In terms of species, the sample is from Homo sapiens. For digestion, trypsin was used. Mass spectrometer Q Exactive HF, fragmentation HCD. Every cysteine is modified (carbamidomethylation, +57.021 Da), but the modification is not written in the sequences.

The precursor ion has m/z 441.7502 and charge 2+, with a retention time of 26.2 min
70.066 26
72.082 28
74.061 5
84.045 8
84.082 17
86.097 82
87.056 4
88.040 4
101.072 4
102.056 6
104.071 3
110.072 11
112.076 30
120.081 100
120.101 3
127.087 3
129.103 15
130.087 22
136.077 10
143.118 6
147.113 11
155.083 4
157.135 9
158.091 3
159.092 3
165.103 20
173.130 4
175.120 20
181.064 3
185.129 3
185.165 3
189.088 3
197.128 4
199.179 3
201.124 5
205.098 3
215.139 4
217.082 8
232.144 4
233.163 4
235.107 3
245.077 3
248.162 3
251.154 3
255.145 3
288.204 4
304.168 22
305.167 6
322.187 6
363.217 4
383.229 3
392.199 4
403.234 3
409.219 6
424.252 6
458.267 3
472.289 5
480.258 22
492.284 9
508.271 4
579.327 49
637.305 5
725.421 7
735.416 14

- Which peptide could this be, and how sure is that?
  {"FK[Formyl]VASFR": "good"}

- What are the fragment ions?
  72.082 [immonium V], 120.081 [immonium F], 158.091 [y1-17], 175.120 [y1], 304.168 [b2], 322.187 [y2], 392.199 [y3-17], 403.234 [b3], 409.219 [y3], 480.258 [y4], 579.327 [y5], 735.416 [y6]

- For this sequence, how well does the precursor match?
  The error is +11.2 ppm, given a calculated m/z of 441.7452.

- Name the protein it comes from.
  Phosphatidylethanolamine-binding protein 1 (PEBP1, P30086), residues 149 to 155.